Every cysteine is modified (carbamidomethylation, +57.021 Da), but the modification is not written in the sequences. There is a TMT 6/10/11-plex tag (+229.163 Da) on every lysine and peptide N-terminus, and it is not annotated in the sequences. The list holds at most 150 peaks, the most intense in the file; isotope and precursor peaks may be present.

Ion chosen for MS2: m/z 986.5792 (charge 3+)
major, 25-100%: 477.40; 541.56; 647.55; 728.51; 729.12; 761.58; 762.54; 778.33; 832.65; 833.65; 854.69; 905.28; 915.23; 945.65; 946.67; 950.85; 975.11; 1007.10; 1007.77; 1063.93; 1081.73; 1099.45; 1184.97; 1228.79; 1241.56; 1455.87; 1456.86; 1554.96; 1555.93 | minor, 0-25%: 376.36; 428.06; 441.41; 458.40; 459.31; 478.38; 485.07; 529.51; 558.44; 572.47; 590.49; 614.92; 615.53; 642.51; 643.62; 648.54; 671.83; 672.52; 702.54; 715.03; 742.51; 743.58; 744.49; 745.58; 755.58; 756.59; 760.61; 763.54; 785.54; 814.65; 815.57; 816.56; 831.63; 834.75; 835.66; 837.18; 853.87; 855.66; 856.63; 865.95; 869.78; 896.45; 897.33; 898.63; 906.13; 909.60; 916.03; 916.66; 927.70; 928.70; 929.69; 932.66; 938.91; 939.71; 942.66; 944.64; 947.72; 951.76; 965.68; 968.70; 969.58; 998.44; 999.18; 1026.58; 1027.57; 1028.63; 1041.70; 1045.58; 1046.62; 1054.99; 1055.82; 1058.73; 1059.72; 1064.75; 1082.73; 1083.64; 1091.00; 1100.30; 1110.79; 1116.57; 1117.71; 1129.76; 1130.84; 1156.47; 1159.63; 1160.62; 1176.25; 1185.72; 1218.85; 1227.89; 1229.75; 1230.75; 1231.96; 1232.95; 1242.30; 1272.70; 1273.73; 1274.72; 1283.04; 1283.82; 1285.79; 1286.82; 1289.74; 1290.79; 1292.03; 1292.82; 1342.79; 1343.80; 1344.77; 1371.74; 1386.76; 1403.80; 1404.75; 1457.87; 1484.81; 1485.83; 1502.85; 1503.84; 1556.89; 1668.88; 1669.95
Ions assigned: 376.36 y1 | 458.40 b2 | 477.40 y2 | 478.38 y2 iso1 | 529.51 b3 | 541.56 b8 2+ | 572.47 y3-H2O | 590.49 y3 | 614.92 b9 2+ | 642.51 b4 | 647.55 y4 | 648.54 y4 iso1 | 728.51 b12 2+ | 744.49 y5-NH3 | 745.58 y5-NH3 iso1 | 755.58 b5 | 756.59 b5 iso1 | 761.58 y5 | 762.54 y5 iso1 | 778.33 b13 2+ | 815.57 y6-NH3 | 816.56 y6-NH3 iso1 | 832.65 y6 | 833.65 y6 iso1 | 837.18 y14 2+ | 854.69 b6 | 855.66 b6 iso1 | 915.23 b15 2+ | 928.70 y7-NH3 | 929.69 y7-NH3 iso1 | 945.65 y7 | 946.67 y7 iso1 | 950.85 b16 2+ | 968.70 b7 | 1007.10 b17 2+ | 1041.70 y8-NH3 | 1058.73 y8 | 1059.72 y8 iso1 | 1063.93 b18 2+ | 1081.73 b8 | 1082.73 b8 iso1 | 1099.45 b19 2+ | 1129.76 y9 | 1130.84 y9 iso1 | 1156.47 b20 2+ | 1184.97 b21 2+ | 1228.79 b9 | 1229.75 b9 iso1 | 1241.56 b22 2+ | 1285.79 b10 | 1286.82 b10 iso1 | 1289.74 y10 | 1290.79 y10 iso1 | 1292.03 b23 2+ | 1342.79 b11 | 1403.80 y11 | 1404.75 y11 iso1 | 1455.87 b12 | 1456.86 b12 iso1 | 1502.85 y12 | 1503.84 y12 iso1 | 1554.96 b13 | 1555.93 b13 iso1
Candidates: {"VEAILVNIFGGIVNCAIIANGITK": "confident, 99%"}
Molecular formula: C129[13C]8H231N31[15N]2O36S; Calculated mass: 2956.7189 Da; Error: -1.1 ppm; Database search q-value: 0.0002; Protein match: Succinate--CoA ligase [GDP-forming] subunit beta, mitochondrial (SUCLG2, Q96I99); Observed mass: 2956.716 Da; Residues whose order the peaks leave open: V1-E2

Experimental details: Sample organism: Homo sapiens. The digestion used trypsin. Instrument and fragmentation method: Orbitrap Fusion Lumos, CID. Fragment tolerance: 0.5 m/z.